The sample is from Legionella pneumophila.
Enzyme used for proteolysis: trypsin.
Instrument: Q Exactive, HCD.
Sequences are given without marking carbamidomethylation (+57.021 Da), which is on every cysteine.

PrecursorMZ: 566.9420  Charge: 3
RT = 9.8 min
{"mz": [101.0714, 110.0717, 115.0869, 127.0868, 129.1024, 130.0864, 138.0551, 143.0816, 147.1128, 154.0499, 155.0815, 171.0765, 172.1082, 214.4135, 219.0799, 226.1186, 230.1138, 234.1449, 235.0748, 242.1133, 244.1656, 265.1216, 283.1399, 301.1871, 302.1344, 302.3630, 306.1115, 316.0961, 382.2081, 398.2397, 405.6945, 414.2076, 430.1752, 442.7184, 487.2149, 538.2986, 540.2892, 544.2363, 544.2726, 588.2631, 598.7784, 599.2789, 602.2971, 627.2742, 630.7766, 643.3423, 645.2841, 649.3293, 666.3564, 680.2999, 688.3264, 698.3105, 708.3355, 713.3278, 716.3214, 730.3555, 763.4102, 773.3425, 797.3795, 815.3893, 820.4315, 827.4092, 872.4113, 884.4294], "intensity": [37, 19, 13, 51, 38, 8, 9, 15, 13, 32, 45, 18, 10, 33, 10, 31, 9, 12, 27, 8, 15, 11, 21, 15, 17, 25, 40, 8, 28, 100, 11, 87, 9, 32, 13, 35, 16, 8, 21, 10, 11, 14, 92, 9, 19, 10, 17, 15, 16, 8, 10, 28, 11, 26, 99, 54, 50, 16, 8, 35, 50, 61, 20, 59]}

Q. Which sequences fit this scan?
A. GDKGETGAVGPQGM[Oxidation]PGPK
Confidence: 99%
Runners-up: none

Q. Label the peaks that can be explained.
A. immonium Q (101.0714); internal GP-CO (127.0868); y1-H2O (129.1024); y1-NH3 (130.0864); y1 (147.1128); internal GP (155.0815); b4-NH3^2 (171.0765); internal PQ (226.1186); internal TGA (230.1138); y2 (244.1656); b3-H2O (283.1399); y3 (301.1871); y8-CH4SO^2 (382.2081); y4 (398.2397); y8-NH3^2 (405.6945); y8^2 (414.2076); internal PQGM[Oxidation] (430.1752); y9^2 (442.7184); b5 (487.2149); y6-CH4SO (538.2986); b6 (588.2631); y6 (602.2971); b7-H2O (627.2742); b7 (645.2841); y7-CH4SO (666.3564); a8 (688.3264); b8-H2O (698.3105); y7-NH3 (713.3278); b8 (716.3214); y7 (730.3555); y8-CH4SO (763.4102); b9-H2O (797.3795); b9 (815.3893); y9-CH4SO (820.4315); y8 (827.4092); b10 (872.4113); y9 (884.4294)